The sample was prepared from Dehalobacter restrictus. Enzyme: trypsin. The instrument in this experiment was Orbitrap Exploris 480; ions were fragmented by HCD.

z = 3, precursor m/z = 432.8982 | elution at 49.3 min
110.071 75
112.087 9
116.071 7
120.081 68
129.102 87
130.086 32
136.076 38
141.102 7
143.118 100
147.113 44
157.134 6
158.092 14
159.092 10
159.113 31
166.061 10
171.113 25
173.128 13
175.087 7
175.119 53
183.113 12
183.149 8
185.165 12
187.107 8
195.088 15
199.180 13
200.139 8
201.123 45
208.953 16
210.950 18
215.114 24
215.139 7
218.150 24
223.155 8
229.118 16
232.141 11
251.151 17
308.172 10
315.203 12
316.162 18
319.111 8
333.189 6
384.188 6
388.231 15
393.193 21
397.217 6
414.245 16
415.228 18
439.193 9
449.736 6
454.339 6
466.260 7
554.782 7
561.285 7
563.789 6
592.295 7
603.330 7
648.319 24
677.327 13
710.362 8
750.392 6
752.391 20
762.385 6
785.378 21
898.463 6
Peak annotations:
147.113 → y1 +K
218.150 → y2 +A
561.285 → y5 +VDE
648.319 → y6 +S
785.378 → y7 +H
393.193 → y7++
898.463 → y8 +I
449.736 → y8++
563.789 → y10++ +EV
171.113 → b2 +GL
129.102 → y1-H2O
130.086 → y1-NH3
200.139 → y2-H2O
201.123 → y2-NH3
384.188 → y7-H2O++
554.782 → y10-H2O++
143.118 → a2
439.193 → internal-HSVD
110.071 → imm(H)
Top hit: GLEVIHSVDEAK
Confidence: confident, 99%
Formula: C56H93N15O20
Precursor error: +0.5 ppm
Matched intensity: 46%
Bond coverage: 7 of 11
Taxon: Dehalobacter restrictus
Measured neutral mass: 1295.673 Da